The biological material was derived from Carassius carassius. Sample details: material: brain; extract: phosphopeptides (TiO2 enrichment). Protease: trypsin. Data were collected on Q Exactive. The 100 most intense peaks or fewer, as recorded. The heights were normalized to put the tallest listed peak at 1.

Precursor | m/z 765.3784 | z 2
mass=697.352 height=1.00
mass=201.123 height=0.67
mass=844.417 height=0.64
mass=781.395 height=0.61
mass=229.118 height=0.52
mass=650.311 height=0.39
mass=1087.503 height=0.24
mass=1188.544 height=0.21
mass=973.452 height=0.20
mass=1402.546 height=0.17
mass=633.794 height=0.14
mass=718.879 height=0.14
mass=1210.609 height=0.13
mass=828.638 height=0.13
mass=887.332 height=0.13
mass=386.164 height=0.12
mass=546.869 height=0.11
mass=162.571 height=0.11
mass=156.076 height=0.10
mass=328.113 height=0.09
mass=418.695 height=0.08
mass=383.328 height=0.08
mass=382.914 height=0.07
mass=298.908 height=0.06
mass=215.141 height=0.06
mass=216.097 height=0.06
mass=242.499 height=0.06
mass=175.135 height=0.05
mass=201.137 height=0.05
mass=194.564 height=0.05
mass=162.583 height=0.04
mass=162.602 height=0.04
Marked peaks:
156.076	y_1 +H
386.164	y_3 +TE
697.352	y_6 +PTL
844.417	y_7 +F
973.452	y_8 +E
1087.503	y_9 +N
1188.544	y_10 +T
229.118	b_2 +DL
201.123	a_2
215.141	int. LT
216.097	int. TN
Best candidate: DLLTNEFPTLTEH, 0.99
Modifications: none; Precursor mass error: +0.9 ppm; Explained intensity: 58%; Bonds covered: 8 of 12; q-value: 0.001; From protein: Protein S100-B-like (LOC113069716, A0A6P6MQB3); Measured neutral mass: 1528.742 Da; Termini: one end was not made by the enzyme